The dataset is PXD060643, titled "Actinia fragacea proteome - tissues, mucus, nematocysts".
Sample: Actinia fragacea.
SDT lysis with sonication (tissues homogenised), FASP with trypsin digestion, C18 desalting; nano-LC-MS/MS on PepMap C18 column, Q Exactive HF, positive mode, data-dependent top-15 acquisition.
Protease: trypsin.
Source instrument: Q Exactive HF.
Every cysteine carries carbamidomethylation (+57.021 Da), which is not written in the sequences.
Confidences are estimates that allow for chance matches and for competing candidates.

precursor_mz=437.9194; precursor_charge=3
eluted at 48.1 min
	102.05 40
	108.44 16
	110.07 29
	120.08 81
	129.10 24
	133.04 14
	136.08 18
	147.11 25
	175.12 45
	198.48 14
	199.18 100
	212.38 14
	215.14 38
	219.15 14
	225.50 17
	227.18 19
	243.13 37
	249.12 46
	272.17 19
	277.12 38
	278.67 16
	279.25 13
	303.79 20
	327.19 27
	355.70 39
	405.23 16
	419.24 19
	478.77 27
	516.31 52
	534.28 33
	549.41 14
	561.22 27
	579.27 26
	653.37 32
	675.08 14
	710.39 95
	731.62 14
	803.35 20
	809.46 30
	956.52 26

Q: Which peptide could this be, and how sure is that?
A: LLEFVGHEVLR (confidence 99%)

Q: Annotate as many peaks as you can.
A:
- Imm-E, 102.05
- Imm-H, 110.07
- Imm-F, 120.08
- y1, 175.12
- a2, 199.18
- int LE-28, 215.14
- b2, 227.18
- int LE, 243.13
- int EF-28, 249.12
- int EF, 277.12
- y5^2, 327.19
- y6^2, 355.70
- y7^2, 405.23
- y8^2, 478.77
- y4, 516.31
- y9-18^2, 534.28
- y5, 653.37
- y6, 710.39
- y7, 809.46
- y8, 956.52

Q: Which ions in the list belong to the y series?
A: y1, y4, y5, y6, y7 and y8.

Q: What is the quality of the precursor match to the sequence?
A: From the calculated m/z, 437.9188, an error of +1.3 ppm follows.

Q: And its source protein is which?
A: arginine--tRNA ligase (LOC116289578, A0A6P8HB84, Actinia tenebrosa), residues 287 to 297.

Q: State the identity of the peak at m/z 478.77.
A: The ion y8^2 gives the peak at m/z 478.77; it corresponds to the last 8 residues (FVGHEVLR), charge 2+.